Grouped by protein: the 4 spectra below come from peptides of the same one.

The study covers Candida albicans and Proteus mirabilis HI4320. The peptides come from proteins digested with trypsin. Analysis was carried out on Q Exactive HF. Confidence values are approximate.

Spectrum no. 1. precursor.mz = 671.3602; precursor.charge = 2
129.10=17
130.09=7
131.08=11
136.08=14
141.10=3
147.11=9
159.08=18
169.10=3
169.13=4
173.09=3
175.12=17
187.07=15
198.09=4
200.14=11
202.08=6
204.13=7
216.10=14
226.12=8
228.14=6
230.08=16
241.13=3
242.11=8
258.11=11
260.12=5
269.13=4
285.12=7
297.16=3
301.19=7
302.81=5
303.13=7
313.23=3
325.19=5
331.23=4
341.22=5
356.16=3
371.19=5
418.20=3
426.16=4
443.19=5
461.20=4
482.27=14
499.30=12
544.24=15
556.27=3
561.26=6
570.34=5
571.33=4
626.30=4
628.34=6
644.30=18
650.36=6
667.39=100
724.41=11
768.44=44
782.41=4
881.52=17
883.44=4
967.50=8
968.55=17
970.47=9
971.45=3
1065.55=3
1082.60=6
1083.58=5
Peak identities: y1 = 175.12; y4 = 499.30; y5 = 570.34; y6 = 667.39; y7 = 768.44; y8 = 881.52; y9 = 968.55; y10 = 1082.60; b2 = 159.08; b3 = 260.12; b5 = 461.20; y4-NH3 = 482.27; y6-NH3 = 650.36; b3-H2O = 242.11; b4-H2O = 356.16; b5-H2O = 443.19; b6-H2O = 556.27; a2 = 131.08; int. PA-CO = 141.10; int. PA = 169.10; int. AT = 173.09; int. TN-H2O = 198.09; int. QV-CO = 200.14; int. NS = 202.08; int. TN = 216.10; int. PQ = 226.12; int. QV = 228.14; int. TNS-H2O = 285.12; int. APQ = 297.16; int. TNS = 303.13; int. PQV = 325.19
Ranking:
1) SATNSLTPAPQVR (confidence 0.99)

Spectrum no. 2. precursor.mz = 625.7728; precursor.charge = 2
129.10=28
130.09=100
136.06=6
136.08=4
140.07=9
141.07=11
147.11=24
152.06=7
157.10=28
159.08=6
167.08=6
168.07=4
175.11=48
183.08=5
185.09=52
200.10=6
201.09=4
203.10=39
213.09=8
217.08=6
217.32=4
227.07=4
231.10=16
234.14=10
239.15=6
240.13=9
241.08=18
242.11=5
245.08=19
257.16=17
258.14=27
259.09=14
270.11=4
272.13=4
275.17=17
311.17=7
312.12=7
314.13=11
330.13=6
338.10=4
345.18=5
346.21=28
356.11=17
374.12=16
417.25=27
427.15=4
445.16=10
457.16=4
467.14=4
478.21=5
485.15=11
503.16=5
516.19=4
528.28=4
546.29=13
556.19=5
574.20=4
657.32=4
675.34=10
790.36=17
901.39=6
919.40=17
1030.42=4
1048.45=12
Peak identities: y1 = 147.11; y2 = 275.17; y3 = 346.21; y4 = 417.25; y5 = 546.29; y6 = 675.34; y7 = 790.36; y8 = 919.40; y9 = 1048.45; b2 = 203.10; y1-H2O = 129.10; y1-NH3 = 130.09; y2-H2O = 257.16; y2-NH3 = 258.14; y5-H2O = 528.28; y6-H2O = 657.32; y8-H2O = 901.39; b2-H2O = 185.09; b3-H2O = 314.13; a2 = 175.11; int. EA-H2O = 183.08; int. AQ = 200.10; int. EA = 201.09; int. TE-H2O = 213.09; int. ED-CO = 217.08; int. ED-H2O = 227.07; int. TE = 231.10; int. EE-H2O = 241.08; int. ED = 245.08; int. EE = 259.09; int. EAA = 272.13; int. EEA-H2O = 312.12; int. EEA = 330.13; int. EED-H2O = 356.11; int. EED = 374.12; int. DEEA = 445.16; int. EEDE = 503.16
Ranking:
1) TTEEDEEAAQK (confidence 0.99)

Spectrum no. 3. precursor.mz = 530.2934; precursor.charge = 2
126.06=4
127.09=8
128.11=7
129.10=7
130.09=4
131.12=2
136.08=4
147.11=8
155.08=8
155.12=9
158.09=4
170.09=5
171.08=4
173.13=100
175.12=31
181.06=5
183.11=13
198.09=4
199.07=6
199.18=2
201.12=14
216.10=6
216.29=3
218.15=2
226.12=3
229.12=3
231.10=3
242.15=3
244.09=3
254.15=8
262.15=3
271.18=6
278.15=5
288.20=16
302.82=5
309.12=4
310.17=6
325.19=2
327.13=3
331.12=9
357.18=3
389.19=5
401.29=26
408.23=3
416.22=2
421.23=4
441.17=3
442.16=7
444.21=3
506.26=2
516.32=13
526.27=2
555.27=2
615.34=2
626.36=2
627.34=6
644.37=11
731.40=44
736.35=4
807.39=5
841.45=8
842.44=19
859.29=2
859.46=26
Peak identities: y1 = 175.12; y2 = 288.20; y3 = 401.29; y4 = 516.32; y5 = 644.37; y6 = 731.40; y7 = 859.46; b2 = 201.12; b4 = 416.22; y1-NH3 = 158.09; y2-NH3 = 271.18; y5-H2O = 626.36; y5-NH3 = 627.34; y7-H2O = 841.45; y7-NH3 = 842.44; y7-H2O^2 = 421.23; b2-H2O = 183.11; a2 = 173.13; int. QS-H2O = 198.09; int. QS = 216.10; int. DI = 229.12; int. LQ = 242.15; int. QD = 244.09; int. SQD = 331.12; int. QDI = 357.18; int. SQDI = 444.21
Ranking:
1) SLQSQDIIR (confidence 0.99)

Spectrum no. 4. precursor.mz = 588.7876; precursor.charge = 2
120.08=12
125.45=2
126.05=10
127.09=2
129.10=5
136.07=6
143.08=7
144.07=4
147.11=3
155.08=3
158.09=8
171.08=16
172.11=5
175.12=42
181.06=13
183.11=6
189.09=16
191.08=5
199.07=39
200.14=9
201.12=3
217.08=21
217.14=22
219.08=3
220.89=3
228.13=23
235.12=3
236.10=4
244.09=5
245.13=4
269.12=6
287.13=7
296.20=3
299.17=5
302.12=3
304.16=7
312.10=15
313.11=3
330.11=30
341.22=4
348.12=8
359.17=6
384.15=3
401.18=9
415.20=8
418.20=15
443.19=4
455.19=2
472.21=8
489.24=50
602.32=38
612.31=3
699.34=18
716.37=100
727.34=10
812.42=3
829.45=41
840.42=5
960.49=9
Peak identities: y1 = 175.12; y2 = 304.16; y3 = 418.20; y4 = 489.24; y5 = 602.32; y6 = 716.37; y7 = 829.45; y8 = 960.49; b2 = 217.08; b3 = 348.12; y1-NH3 = 158.09; y2-NH3 = 287.13; y3-NH3 = 401.18; y4-NH3 = 472.21; y6-NH3 = 699.34; y7-NH3 = 812.42; b2-H2O = 199.07; b3-H2O = 330.11; a2 = 189.09; int. SM-CO = 191.08; int. IN-CO = 200.14; int. MI-CO = 217.14; int. SM = 219.08; int. IN = 228.13; int. NE = 244.09; int. MI = 245.13; int. NLA = 299.17; int. INL = 341.22; int. MIN = 359.17
Ranking:
1) ESMINLANER (confidence 0.99)

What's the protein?
Formate dehydrogenase iron-sulfur subunit (fdoH, B4F0S3, Proteus mirabilis).

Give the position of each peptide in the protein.
SLQSQDIIR (2-10), SATNSLTPAPQVR (12-24), ESMINLANER (190-199), TTEEDEEAAQK (284-294).

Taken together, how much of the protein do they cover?
They cover 43 of 312 residues (14%).